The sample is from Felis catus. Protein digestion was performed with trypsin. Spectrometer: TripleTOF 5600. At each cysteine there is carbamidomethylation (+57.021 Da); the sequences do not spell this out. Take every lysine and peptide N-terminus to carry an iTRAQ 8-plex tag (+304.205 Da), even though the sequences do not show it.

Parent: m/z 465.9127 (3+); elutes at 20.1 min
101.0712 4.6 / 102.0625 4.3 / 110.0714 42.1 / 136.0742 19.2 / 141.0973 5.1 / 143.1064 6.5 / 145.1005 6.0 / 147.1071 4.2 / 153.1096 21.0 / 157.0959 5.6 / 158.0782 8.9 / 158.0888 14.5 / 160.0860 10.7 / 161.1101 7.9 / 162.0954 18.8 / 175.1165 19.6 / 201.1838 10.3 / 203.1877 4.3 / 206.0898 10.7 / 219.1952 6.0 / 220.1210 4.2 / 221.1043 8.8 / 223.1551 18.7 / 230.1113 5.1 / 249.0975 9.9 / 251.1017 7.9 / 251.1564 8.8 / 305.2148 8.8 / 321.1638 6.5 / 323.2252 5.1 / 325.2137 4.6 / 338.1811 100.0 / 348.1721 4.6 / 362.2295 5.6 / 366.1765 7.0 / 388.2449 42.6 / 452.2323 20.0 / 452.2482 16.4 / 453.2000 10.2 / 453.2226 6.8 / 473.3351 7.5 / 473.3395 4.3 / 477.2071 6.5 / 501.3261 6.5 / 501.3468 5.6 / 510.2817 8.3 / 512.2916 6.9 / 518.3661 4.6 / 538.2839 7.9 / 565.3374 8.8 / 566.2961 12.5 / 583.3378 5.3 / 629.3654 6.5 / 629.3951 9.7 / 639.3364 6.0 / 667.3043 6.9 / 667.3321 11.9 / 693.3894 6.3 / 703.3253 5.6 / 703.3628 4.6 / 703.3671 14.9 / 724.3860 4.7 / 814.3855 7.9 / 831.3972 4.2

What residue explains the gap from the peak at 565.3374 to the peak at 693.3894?
The gap amounts to 128.0520; the matching residue is glutamine (Q) at residue mass 128.0586.

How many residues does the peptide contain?
Number of residues: 8.

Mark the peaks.
101.07 -> imm(Q); 110.07 -> imm(H); 136.07 -> imm(Y); 175.12 -> y(1); 305.21 -> tag ion; 338.18 -> y(2); 366.18 -> HID internal; 452.25 -> b(1); 565.34 -> b(2); 566.30 -> y(4); 629.40 -> b(3)-64; 693.39 -> b(3); 703.36 -> y(5); 814.39 -> y(6)-17; 831.40 -> y(6)

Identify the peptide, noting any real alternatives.
M(+15.99)LQHIDYR [98%]